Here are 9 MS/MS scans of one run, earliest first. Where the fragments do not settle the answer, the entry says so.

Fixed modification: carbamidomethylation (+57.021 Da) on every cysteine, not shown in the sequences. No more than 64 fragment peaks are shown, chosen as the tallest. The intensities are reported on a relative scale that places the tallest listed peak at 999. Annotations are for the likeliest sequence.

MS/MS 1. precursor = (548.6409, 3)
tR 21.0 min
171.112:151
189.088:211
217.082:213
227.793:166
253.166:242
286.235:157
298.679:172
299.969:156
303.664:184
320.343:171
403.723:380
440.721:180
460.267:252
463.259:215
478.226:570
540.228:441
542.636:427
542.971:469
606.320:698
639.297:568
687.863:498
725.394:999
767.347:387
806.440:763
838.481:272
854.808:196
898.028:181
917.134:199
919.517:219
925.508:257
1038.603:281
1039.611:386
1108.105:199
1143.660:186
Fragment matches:
y4	478.226
y5	606.320
y5(2+)	303.664
y7	806.440
y7(2+)	403.723
y8	919.517
y8(2+)	460.267
y12(2+)	687.863
b5(2+)	298.679
b6	725.394
b7	838.481
b8	925.508
b8(2+)	463.259
b9	1038.603
b2-NH3	253.166
precursor-H2O(3+)	542.636
precursor-NH3(3+)	542.971
internal ES-CO	189.088
internal ES	217.082
Suggested sequence: LRPTQEISLKESSR
How sure: near certain, 99%
Other possibilities: -
Mods: none
Elemental formula: C69H122N22O24

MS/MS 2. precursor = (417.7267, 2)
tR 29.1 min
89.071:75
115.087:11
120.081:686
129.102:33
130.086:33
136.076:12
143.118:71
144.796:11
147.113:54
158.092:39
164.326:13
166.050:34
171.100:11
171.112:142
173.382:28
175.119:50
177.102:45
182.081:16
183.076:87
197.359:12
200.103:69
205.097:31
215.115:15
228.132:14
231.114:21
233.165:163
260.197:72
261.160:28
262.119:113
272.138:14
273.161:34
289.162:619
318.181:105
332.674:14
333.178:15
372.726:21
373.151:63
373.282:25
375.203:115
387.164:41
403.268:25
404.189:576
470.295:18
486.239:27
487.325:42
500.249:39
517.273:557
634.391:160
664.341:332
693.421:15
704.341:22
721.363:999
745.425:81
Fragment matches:
y1	175.119
y3	289.162
y4	404.189
y5	517.273
y6	664.341
y6(2+)	332.674
y7	721.363
b2	171.112
b3	318.181
y1-NH3	158.092
y2-NH3	215.115
y3-NH3	272.138
y4-NH3	387.164
y5-NH3	500.249
y7-NH3	704.341
a2	143.118
internal GF-CO	177.102
internal GF	205.097
internal FL-CO	233.165
internal FL	261.160
immonium F	120.081
Suggested sequence: LGFLDGGR
How sure: near certain, 99%
Other possibilities: -
Mods: none
Elemental formula: C37H59N11O11

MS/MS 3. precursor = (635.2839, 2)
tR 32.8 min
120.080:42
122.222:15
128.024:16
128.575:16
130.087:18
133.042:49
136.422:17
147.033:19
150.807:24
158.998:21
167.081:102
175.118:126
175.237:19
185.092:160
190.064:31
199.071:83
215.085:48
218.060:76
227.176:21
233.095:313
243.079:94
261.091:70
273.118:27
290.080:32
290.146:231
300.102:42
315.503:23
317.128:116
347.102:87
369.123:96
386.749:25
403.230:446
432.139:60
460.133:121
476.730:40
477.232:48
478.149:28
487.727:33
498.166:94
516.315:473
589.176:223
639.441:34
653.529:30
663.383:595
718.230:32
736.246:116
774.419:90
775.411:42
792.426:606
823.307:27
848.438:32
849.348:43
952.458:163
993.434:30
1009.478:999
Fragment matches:
y1	175.118
y2	290.146
y3	403.230
y4	516.315
y5	663.383
y6	792.426
y7	952.458
y7(2+)	476.730
y8	1009.478
b2	261.091
y2-NH3	273.118
y6-H2O	774.419
b2-H2O	243.079
b3-H2O	300.102
b4-H2O	460.133
b5-H2O	589.176
b6-H2O	736.246
a2	233.095
internal GC-CO	190.064
internal GC	218.060
internal II	227.176
internal CE	290.080
internal GCE	347.102
immonium F	120.080
immonium C(cam)	133.042
y7(2+)+i	477.232
Suggested sequence: EMGCEFIIDR
How sure: near certain, 99%
Other possibilities: -
Mods: only the fixed ones
Elemental formula: C53H84N14O18S2

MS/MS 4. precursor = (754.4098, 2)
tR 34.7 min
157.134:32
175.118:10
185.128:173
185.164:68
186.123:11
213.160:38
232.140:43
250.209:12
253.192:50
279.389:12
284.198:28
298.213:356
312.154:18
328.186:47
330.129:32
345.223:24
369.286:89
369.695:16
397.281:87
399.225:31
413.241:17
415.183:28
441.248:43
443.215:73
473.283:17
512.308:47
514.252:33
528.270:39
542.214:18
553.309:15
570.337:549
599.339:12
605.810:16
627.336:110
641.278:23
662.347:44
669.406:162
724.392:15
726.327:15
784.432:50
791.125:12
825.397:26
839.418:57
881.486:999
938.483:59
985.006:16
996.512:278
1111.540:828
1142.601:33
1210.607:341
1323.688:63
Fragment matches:
y1	175.118
y2	232.140
y3	345.223
y5	473.283
y6	570.337
y7	669.406
y8	784.432
y9	881.486
y9(2+)	441.248
y10	996.512
y11	1111.540
y12	1210.607
y12(2+)	605.810
y13	1323.688
y13(2+)	662.347
b2	185.128
b3	298.213
b4	397.281
b5	512.308
b6	627.336
b7	724.392
b8	839.418
b9	938.483
y6-NH3	553.309
a2	157.134
a4	369.286
a6	599.339
internal LV-CO	185.164
internal LV	213.160
internal ALV	284.198
internal PDV	312.154
internal LVD	328.186
internal VDD	330.129
internal ALVD	399.225
internal LVDD	443.215
Suggested sequence: LALVDDPDVPGALGR
How sure: near certain, 99%
Other possibilities: -
Mods: none
Elemental formula: C66H110N18O22

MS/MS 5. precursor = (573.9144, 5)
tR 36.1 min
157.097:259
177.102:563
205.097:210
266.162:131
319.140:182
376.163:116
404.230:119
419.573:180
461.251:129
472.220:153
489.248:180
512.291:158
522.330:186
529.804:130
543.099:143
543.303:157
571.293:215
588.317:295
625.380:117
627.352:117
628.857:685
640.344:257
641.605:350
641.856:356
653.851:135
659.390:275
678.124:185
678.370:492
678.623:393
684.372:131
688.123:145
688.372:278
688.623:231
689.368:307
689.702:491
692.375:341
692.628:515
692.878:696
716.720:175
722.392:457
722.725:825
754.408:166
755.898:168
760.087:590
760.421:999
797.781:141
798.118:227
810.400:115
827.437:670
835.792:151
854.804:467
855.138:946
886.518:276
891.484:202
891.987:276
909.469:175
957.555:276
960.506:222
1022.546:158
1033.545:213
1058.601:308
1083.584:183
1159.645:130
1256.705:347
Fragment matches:
y4	522.330
y5	659.390
y7	886.518
y8	957.555
y9	1058.601
y9(2+)	529.804
y10	1159.645
y11	1256.705
y11(2+)	628.857
y11(3+)	419.573
y15(2+)	827.437
y16(2+)	891.484
y17(3+)	640.344
y18(2+)	1033.545
y18(3+)	689.368
y19(3+)	722.392
y20(3+)	760.087
y21(3+)	797.781
y22(3+)	835.792
y23(3+)	854.804
b2	157.097
b6	588.317
b6-NH3	571.293
b7-NH3	684.372
internal FGN	319.140
internal GFGN	376.163
y18(3+)+i	689.702
y19(3+)+i	722.725
y20(3+)+i	760.421
y21(3+)+i	798.118
y23(3+)+i	855.138
y16(2+)+i	891.987
Suggested sequence: VGFGNIIVFHKPANDPTTANIHYLVK
How sure: near certain, 99%
Other possibilities: -
Mods: none
Elemental formula: C134H205N35O35

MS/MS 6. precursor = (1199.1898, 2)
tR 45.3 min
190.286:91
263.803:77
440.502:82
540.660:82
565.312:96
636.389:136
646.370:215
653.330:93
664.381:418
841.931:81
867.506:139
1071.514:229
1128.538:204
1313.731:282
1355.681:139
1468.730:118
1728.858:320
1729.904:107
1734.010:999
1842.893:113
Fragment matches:
y13	1313.731
y17	1734.010
y17(2+)	867.506
b6	565.312
b7	664.381
b7-H2O	646.370
a7	636.389
Suggested sequence: HASIVGVPPLLPSAGGITLLEEVK
How sure: toss-up, 60%
Other possibilities: -

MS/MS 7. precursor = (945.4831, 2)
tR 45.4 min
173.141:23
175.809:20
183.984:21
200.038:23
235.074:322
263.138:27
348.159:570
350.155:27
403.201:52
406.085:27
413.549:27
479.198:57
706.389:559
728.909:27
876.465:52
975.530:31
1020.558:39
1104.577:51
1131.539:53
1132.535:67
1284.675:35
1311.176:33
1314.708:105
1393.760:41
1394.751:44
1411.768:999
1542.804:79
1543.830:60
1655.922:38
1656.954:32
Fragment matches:
y8	876.465
y9	975.530
y10	1104.577
y12	1314.708
y13	1411.768
y13(2+)	706.389
y14	1542.804
b2	235.074
b3	348.159
b4	479.198
y13-H2O	1393.760
y13-NH3	1394.751
Suggested sequence: SM[Oxidation]LMPPIEVLLEETGSK
How sure: very likely, 90%
Other possibilities: -
Mods: oxidation on M2
Elemental formula: C82H140N18O28S2

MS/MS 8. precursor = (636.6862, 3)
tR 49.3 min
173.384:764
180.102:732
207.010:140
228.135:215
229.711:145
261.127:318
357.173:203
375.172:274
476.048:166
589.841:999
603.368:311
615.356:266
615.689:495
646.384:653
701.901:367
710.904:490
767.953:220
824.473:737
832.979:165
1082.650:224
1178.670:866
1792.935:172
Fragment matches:
y5	603.368
y10	1178.670
y10(2+)	589.841
y11(2+)	646.384
y12(2+)	710.904
y14(2+)	824.473
b2	261.127
b3	375.172
y12-H2O(2+)	701.901
precursor-CH4SO(3+)	615.356
internal NL	228.135
precursor-CH4SO(3+)+i	615.689
Suggested sequence: LM[Oxidation]NLELPIDHLLAMLR
How sure: very likely, 90%
Other possibilities: -
Mods: oxidation on M2
Elemental formula: C85H146N22O23S2

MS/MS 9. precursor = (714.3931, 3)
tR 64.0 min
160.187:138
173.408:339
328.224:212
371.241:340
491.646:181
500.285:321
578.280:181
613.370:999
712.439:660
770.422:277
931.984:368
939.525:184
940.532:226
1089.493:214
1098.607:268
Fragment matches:
y3	371.241
y4	500.285
y5	613.370
y6	712.439
y8	940.532
y10	1098.607
b7	770.422
Suggested sequence: LGCVNLISSVGTDLVIEPVR
How sure: very likely, 90%
Other possibilities: -
Mods: only the fixed ones
Elemental formula: C93H161N25O30S

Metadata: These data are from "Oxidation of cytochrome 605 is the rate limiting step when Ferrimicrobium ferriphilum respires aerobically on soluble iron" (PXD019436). Species sampled: Ferrimicrobium acidiphilum DSM 19497. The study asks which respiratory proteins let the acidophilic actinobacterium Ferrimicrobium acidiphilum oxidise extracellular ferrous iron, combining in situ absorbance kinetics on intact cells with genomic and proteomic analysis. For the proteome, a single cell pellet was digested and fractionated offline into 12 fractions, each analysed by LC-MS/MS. Digest: trypsin. Instrument and fragmentation method: Orbitrap Fusion, HCD.